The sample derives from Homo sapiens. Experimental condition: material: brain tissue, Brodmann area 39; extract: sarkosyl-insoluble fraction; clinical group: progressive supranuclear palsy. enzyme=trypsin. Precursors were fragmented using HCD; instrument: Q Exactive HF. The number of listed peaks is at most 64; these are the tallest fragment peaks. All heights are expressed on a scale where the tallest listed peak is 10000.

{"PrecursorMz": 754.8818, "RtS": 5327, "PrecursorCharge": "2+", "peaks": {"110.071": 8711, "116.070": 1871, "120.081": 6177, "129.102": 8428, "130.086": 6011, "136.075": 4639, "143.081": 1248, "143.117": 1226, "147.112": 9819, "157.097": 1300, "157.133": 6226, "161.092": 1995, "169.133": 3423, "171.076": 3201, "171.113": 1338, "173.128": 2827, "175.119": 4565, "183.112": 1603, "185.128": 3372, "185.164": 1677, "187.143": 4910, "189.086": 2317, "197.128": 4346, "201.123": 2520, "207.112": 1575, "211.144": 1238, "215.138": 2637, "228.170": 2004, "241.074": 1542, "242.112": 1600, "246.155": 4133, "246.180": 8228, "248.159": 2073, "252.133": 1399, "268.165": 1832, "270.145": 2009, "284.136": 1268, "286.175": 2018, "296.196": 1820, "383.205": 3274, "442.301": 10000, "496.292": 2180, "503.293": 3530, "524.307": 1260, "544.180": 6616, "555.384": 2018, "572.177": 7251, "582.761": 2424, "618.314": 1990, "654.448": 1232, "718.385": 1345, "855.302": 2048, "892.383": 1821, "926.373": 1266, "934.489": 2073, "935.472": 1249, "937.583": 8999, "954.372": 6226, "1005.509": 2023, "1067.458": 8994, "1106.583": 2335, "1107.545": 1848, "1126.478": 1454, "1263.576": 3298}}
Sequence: TDDCHPWVLPVVK
Probability correct: 99%
Competing matches: none in contention
PTMs: none | Molecular formula: C69H105N17O19S | Matched intensity: 58% | Backbone bonds with an ion: 7 of 12 | Source protein: Aspartate aminotransferase, cytoplasmic (GOT1, P17174) | Protein positions: 43-55 | Precursor neutral mass: 1507.749 Da
Explained peaks: 110.07: imm H, 129.10: y1-H2O, 130.09: y1-NH3, 147.11: y1, 169.13: int. PV-CO, 189.09: a2, 197.13: int. PV, 211.14: int. LP, 228.17: y2-H2O, 241.07: int. CH, 246.18: y2, 284.14: int. PW, 296.20: int. PVV, 383.21: int. PWV, 442.30: y4, 496.29: int. PWVL, 544.18: a5, 555.38: y5, 572.18: b5, 582.76: b10(2+), 654.45: y6, 855.30: b7, 926.37: a8, 937.58: y8, 954.37: b8, 1067.46: b9, 1263.58: b11